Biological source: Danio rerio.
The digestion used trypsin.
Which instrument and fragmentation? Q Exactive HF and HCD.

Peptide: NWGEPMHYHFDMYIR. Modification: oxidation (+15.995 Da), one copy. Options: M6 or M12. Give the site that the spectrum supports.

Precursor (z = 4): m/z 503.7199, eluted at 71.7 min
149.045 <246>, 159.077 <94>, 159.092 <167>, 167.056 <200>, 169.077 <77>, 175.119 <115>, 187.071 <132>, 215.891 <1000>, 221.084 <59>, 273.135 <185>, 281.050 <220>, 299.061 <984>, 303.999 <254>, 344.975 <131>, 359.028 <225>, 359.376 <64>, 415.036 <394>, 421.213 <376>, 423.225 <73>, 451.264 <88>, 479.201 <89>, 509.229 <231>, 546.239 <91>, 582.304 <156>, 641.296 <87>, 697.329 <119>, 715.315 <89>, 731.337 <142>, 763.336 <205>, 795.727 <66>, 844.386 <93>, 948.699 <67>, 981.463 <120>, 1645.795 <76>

The modification is placed on M6, which gives NWGEPM(+15.99)HYHFDMYIR. There is a fit between y4 at 582.304, y5 at 697.329 and y7 at 981.463 and M6, and none between y4 at 582.304, y5 at 697.329 and y7 at 981.463 and M12.

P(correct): 99%
Peak assignments: imm W (159.092), y1 (175.119), a2 (273.135), y3 (451.264), y11³⁺ (509.229), y4 (582.304), y9²⁺ (641.296), y5 (697.329), y11-CH4SO²⁺ (731.337), y11²⁺ (763.336), y6 (844.386), y7 (981.463)